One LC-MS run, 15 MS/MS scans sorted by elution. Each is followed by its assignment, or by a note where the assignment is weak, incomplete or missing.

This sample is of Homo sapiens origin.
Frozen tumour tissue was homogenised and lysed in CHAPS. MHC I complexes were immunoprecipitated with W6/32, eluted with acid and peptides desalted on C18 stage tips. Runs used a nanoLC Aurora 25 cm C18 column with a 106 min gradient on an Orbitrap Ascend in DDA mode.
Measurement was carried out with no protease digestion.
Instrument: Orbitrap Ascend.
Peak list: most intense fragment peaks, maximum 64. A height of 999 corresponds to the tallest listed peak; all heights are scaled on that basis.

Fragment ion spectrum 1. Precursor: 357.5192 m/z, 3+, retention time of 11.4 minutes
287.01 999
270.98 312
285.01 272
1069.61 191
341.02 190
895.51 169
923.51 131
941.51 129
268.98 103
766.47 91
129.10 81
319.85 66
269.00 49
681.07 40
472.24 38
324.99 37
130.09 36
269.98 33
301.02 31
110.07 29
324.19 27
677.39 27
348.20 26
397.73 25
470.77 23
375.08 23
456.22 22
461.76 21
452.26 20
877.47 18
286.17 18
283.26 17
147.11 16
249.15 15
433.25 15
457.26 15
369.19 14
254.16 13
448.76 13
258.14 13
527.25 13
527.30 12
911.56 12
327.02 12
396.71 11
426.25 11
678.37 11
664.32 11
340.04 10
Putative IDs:
1. RPDSAHKM[Oxidation]L: strong
Calculated monoisotopic mass: 1069.5339 Da; Precursor mass error: +1.8 ppm; Intensity explained: 3%; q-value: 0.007; Protein's organism: Homo sapiens
Fragment ions: 110.07 [imm(H)], 456.22 [b4], 369.19 [b3], 254.16 [b2], 527.25 [b5], 396.71 [b7 2+], 664.32 [b6]

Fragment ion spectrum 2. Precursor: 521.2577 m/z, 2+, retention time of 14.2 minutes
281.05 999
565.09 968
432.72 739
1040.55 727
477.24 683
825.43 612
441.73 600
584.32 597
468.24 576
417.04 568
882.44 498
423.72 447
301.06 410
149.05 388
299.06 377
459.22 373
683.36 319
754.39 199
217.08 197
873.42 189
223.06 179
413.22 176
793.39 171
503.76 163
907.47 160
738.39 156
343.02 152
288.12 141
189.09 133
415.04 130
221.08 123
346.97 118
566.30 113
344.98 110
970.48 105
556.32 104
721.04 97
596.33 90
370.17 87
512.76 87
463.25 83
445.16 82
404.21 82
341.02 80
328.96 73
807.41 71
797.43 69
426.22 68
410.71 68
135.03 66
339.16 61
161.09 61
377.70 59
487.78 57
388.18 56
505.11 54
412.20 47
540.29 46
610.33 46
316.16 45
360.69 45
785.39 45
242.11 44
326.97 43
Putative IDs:
1. SEAASGNHRL: strong
Calculated monoisotopic mass: 1040.4999 Da; Precursor mass error: +0.9 ppm; Intensity explained: 14%; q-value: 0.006; Protein's organism: Homo sapiens
Fragment ions: 825.43 [y8], 683.36 [y6], 754.39 [y7], 217.08 [b2], 413.22 [y8 2+], 288.12 [b3], 189.09 [a2], 596.33 [y5], 404.21 [y8-H2O 2+], 807.41 [y8-H2O], 377.70 [y7 2+]

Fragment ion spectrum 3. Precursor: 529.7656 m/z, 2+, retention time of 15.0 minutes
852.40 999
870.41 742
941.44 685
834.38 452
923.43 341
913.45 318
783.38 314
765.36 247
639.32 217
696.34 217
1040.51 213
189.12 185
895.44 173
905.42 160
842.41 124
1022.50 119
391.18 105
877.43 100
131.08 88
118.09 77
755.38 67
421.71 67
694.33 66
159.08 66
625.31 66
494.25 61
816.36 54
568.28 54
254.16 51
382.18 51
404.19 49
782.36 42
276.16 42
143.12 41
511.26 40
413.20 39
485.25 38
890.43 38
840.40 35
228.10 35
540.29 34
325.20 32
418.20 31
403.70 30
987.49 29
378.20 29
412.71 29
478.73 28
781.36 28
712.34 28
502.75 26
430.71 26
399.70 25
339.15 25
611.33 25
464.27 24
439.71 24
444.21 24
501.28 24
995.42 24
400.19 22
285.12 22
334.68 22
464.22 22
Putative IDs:
1. APREGQGSSAV: very strong
Calculated monoisotopic mass: 1057.5152 Da; Precursor mass error: +1.3 ppm; Intensity explained: 69%; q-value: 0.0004; Protein's organism: Homo sapiens
Fragment ions: 852.40 [b9-H2O], 870.41 [b9], 941.44 [b10], 923.43 [b10-H2O], 913.45 [a10], 783.38 [b8], 765.36 [b8-H2O], 639.32 [b6], 696.34 [b7], 189.12 [y2], 842.41 [a9], 131.08 [internal SA-CO], 118.09 [y1], 755.38 [a8], 159.08 [internal SA], 625.31 [internal PREGQG], 494.25 [y10 2+], 568.28 [internal PREGQ], 254.16 [internal PR], 276.16 [y3], 511.26 [b5], 485.25 [y10-H2O 2+], 890.43 [y9], 325.20 [b3], 987.49 [y10], 611.33 [a6]

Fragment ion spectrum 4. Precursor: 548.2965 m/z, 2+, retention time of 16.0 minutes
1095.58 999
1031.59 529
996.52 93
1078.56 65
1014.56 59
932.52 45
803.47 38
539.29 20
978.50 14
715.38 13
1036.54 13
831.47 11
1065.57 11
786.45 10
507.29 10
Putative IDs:
1. RPRHQGVM[Oxidation]V: strong
Calculated monoisotopic mass: 1094.5767 Da; Precursor mass error: +1.6 ppm; Intensity explained: 57%; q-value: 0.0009
Fragment ions: 1095.58 [prec], 803.47 [a7], 539.29 [prec-H2O 2+], 978.50 [b8], 715.38 [b6-NH3], 831.47 [b7]

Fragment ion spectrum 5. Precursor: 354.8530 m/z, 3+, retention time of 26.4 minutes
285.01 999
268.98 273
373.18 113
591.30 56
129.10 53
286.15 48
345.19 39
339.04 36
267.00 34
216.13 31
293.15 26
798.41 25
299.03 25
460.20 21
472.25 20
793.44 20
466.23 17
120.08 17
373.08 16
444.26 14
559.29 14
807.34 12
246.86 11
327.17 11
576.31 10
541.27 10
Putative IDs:
1. RESVSKEDL: very strong
Calculated monoisotopic mass: 1061.5353 Da; Precursor mass error: +1.8 ppm; Intensity explained: 18%; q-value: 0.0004; Protein's organism: Homo sapiens
Fragment ions: 373.18 [b3], 591.30 [y5], 286.15 [b2], 345.19 [a3], 798.41 [b7-H2O], 472.25 [b4], 466.23 [b8 2+], 444.26 [a4], 559.29 [b5], 541.27 [b5-H2O]

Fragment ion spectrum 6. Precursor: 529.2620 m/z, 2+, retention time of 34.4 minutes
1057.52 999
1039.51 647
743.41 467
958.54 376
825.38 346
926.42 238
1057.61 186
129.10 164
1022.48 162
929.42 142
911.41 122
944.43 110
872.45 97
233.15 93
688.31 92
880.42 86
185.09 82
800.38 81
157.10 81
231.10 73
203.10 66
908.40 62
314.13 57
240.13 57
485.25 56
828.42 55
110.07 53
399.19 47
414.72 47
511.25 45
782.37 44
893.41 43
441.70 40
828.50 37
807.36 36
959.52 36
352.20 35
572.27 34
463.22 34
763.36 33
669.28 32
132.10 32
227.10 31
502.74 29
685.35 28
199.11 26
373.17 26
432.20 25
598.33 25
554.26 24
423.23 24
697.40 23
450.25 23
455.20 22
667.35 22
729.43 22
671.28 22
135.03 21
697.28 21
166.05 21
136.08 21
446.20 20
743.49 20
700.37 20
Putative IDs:
1. KEDISDHTL: very strong
Calculated monoisotopic mass: 1056.5088 Da; Precursor mass error: +0.7 ppm; Intensity explained: 41%; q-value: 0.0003; Protein's organism: Homo sapiens
Fragment ions: 1057.52 [prec], 825.38 [b7], 926.42 [b8], 929.42 [y8], 911.41 [y8-H2O], 233.15 [y2], 688.31 [b6], 800.38 [y7], 240.13 [b2-H2O], 110.07 [imm(H)], 782.37 [y7-H2O], 807.36 [b7-H2O], 352.20 [y3-H2O], 572.27 [y5], 132.10 [y1], 685.35 [y6], 373.17 [b3], 554.26 [y5-H2O], 455.20 [b8-NH3 2+], 667.35 [y6-H2O], 671.28 [b6-NH3]

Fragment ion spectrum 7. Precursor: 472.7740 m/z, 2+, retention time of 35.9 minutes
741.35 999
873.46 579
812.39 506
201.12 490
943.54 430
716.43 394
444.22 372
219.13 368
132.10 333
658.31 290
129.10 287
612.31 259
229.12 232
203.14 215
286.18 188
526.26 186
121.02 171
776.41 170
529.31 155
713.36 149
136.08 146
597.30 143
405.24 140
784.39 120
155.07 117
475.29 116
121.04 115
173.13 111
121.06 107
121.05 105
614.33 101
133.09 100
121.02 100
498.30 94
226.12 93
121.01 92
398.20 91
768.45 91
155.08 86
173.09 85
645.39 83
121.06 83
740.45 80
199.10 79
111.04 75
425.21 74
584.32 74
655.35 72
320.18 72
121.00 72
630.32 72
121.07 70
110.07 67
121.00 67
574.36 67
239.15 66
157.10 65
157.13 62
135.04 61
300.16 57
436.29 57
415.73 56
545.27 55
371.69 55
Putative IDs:
1. VEAAVKQSL: very strong
Calculated monoisotopic mass: 943.5338 Da; Precursor mass error: -0.4 ppm; Intensity explained: 20%; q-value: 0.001; Protein's organism: Homo sapiens
Fragment ions: 201.12 [a2], 716.43 [y7], 219.13 [y2], 132.10 [y1], 229.12 [b2], 475.29 [y4], 645.39 [y6], 574.36 [y5], 300.16 [b3]

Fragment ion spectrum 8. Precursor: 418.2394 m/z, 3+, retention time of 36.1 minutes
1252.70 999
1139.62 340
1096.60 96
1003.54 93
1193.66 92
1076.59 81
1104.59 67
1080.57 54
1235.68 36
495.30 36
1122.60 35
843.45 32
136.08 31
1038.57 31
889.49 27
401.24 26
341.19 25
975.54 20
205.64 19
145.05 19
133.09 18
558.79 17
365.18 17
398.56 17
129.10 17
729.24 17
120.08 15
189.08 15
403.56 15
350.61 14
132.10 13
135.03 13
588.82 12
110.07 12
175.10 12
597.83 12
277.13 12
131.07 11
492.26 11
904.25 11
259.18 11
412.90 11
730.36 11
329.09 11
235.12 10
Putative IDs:
1. RPRPWRGNTL: strong
Calculated monoisotopic mass: 1251.6949 Da; Precursor mass error: +1.2 ppm; Intensity explained: 55%; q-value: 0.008; Protein's organism: Homo sapiens
Fragment ions: 1252.70 [prec], 1096.60 [y9], 1003.54 [b8-NH3], 1104.59 [b9-NH3], 843.45 [y7], 889.49 [b7-NH3], 205.64 [b3 2+], 365.18 [y6-NH3 2+], 132.10 [y1]

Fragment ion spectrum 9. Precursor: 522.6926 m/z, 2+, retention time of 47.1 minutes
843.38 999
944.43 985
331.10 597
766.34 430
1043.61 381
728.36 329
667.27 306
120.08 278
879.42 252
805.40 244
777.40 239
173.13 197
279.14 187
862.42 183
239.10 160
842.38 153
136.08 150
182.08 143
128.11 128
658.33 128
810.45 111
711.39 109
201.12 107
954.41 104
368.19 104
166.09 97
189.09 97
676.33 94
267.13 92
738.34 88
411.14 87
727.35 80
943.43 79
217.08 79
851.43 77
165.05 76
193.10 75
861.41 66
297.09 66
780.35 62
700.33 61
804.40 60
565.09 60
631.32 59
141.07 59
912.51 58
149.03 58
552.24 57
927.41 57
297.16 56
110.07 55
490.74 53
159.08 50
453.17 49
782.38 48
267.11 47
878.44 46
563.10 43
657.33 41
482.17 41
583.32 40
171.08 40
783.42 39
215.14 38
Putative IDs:
1. GEFDNAGGMM[Oxidation]: weak
2. GEFDNAGGM[Oxidation]M: very weak
Same sequence; the site is what is uncertain.
Protein's organism: Homo sapiens
Fragment ions (best match): 120.08 [imm(F)], 411.14 [y4], 297.09 [y2], 159.08 [a2], 482.17 [y5]
Apparently also in the isolation window: VTDNRAFGY (2+, m/z 521.75): 182.08 [y1], 201.12 [b2], 239.10 [y2], 657.33 [b6], 727.35 [y6], 804.40 [b7], 842.38 [y7], 943.43 [y8]

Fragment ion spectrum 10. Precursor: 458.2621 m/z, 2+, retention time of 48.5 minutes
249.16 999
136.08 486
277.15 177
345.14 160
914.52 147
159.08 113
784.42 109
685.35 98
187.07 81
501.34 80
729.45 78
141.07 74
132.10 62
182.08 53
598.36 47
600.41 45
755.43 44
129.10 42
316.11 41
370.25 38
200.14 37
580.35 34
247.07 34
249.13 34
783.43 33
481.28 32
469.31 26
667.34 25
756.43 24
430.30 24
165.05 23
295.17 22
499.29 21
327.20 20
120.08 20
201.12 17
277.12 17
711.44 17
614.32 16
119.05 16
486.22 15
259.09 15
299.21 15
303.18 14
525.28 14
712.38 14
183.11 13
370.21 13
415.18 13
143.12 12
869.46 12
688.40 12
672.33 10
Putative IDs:
1. GEEVAKAVL: very strong
Calculated monoisotopic mass: 914.5073 Da; Precursor mass error: +2.6 ppm; Intensity explained: 25%; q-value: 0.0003; Protein's organism: Homo sapiens
Fragment ions: 159.08 [a2], 784.42 [b8], 685.35 [b7], 187.07 [b2], 501.34 [y5], 729.45 [y7], 132.10 [y1], 600.41 [y6], 316.11 [b3], 370.25 [internal VAKA], 667.34 [b7-H2O], 756.43 [a8], 430.30 [y4], 711.44 [y7-H2O], 614.32 [b6], 486.22 [b5], 299.21 [internal VAK], 415.18 [b4]

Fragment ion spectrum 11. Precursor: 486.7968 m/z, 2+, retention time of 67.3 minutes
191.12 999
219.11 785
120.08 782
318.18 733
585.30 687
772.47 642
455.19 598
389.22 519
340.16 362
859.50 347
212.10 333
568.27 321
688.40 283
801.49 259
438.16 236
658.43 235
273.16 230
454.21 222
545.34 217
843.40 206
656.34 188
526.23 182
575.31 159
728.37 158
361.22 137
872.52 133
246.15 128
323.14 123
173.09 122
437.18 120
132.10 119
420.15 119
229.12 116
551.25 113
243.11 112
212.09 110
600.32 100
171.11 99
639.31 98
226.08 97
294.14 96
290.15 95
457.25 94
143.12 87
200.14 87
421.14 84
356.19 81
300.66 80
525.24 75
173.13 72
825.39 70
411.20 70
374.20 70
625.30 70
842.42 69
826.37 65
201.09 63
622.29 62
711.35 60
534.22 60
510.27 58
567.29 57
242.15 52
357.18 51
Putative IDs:
1. ISNIARVSL: moderate
2. ISNIGSIIR: very weak
Different peptides fit this precursor.
Fragment ions (best match): 772.47 [y7], 859.50 [y8], 658.43 [y6], 545.34 [y5], 132.10 [y1], 173.13 [a2]
Apparently also in the isolation window: FAVAPNQNL (2+, m/z 487.26): 219.11 [b2], 246.15 [y2], 318.18 [b3], 374.20 [y3], 389.22 [b4], 585.30 [y5], 600.32 [b6], 656.34 [y6], 728.37 [b7], 842.42 [b8]

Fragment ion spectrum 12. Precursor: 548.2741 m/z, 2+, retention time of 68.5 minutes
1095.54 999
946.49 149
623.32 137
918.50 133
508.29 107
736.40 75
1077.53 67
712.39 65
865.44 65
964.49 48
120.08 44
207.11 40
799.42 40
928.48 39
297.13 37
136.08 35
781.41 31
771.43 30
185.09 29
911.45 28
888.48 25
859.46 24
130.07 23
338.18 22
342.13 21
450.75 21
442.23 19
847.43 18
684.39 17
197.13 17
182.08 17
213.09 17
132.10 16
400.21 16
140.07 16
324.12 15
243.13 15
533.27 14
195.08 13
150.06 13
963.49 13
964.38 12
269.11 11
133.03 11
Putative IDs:
1. SPRKGWSFM: very strong
Calculated monoisotopic mass: 1094.5331 Da; Precursor mass error: +0.5 ppm; Intensity explained: 64%; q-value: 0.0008; Protein's organism: Homo sapiens
Fragment ions: 1095.54 [prec], 946.49 [b8], 918.50 [a8], 712.39 [b6], 120.08 [imm(F)], 799.42 [b7], 928.48 [b8-H2O], 297.13 [y2], 781.41 [b7-H2O], 771.43 [a7], 185.09 [b2], 911.45 [y7], 684.39 [a6], 400.21 [b7 2+], 150.06 [y1]
Apparently also in the isolation window: ETELDGLRY (2+, m/z 548.27): 182.08 [y1], 338.18 [y2], 508.29 [y4], 623.32 [y5], 736.40 [y6], 865.44 [y7]

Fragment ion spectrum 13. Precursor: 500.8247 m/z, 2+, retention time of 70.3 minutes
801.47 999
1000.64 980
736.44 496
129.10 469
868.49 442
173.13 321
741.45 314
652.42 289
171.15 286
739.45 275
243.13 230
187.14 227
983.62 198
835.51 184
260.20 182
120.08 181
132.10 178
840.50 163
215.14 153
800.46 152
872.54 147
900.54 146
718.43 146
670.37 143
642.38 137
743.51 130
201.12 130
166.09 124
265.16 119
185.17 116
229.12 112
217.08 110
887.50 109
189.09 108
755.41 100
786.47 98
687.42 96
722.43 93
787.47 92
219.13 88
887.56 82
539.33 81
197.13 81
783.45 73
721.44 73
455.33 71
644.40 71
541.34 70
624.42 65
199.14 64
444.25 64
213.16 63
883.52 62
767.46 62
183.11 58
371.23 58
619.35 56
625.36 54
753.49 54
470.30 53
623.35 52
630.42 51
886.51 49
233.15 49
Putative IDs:
1. KELSALVKL: moderate
2. KELGILSKI: very weak
Different peptides fit this precursor.
Fragment ions (best match): 1000.64 [prec], 741.45 [b7], 260.20 [y2], 132.10 [y1], 872.54 [y8], 642.38 [b6], 743.51 [y7], 265.16 [b5 2+], 371.23 [b3], 625.36 [b6-NH3], 630.42 [y6]
Apparently also in the isolation window: LPRTAISEL (2+, m/z 500.30): 539.33 [b5], 652.42 [b6], 739.45 [b7], 868.49 [b8], 886.51 [y8]

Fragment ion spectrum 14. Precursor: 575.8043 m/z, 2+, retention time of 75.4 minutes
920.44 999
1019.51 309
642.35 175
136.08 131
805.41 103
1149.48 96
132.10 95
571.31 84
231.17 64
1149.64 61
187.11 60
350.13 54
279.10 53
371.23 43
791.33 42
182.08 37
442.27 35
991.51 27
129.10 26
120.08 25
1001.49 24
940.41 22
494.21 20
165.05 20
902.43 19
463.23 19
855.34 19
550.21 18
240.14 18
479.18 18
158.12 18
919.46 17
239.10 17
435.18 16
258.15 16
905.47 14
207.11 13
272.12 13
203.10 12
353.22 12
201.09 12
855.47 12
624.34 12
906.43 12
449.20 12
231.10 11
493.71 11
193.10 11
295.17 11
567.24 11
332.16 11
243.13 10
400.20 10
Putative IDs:
1. KEIAEAYDVL: very strong
Calculated monoisotopic mass: 1149.5918 Da; Precursor mass error: +2.0 ppm; Intensity explained: 78%; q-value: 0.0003
Fragment ions: 920.44 [b8], 1019.51 [b9], 642.35 [b6], 136.08 [imm(Y)], 805.41 [b7], 132.10 [y1], 571.31 [b5], 231.17 [y2], 350.13 [internal AYD], 279.10 [internal YD], 371.23 [b3], 442.27 [b4], 991.51 [a9], 1001.49 [b9-H2O], 902.43 [b8-H2O], 240.14 [b2-H2O], 479.18 [internal EAYD], 258.15 [b2], 272.12 [internal AEA], 353.22 [b3-H2O], 201.09 [internal AE], 624.34 [b6-H2O], 449.20 [internal AYDV], 243.13 [internal EI]

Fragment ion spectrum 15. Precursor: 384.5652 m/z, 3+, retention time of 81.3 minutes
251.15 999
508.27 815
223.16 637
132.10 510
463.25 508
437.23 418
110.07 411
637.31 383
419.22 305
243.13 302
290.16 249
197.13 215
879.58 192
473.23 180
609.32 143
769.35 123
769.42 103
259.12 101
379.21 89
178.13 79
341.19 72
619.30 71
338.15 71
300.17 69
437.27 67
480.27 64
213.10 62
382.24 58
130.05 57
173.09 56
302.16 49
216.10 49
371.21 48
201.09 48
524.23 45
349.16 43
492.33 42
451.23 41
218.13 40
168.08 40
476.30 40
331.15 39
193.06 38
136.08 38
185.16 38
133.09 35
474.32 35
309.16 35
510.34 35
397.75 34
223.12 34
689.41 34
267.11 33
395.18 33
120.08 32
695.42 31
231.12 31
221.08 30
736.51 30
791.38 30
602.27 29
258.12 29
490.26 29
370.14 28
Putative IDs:
1. AESQILKHLL: strong
Calculated monoisotopic mass: 1150.6710 Da; Precursor mass error: +2.4 ppm; Intensity explained: 14%; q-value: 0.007; Protein's organism: Homo sapiens
Fragment ions: 132.10 [y1], 110.07 [imm(H)], 382.24 [y3], 173.09 [a2], 201.09 [b2], 492.33 [y4-H2O], 476.30 [y8 2+], 510.34 [y4], 736.51 [y6]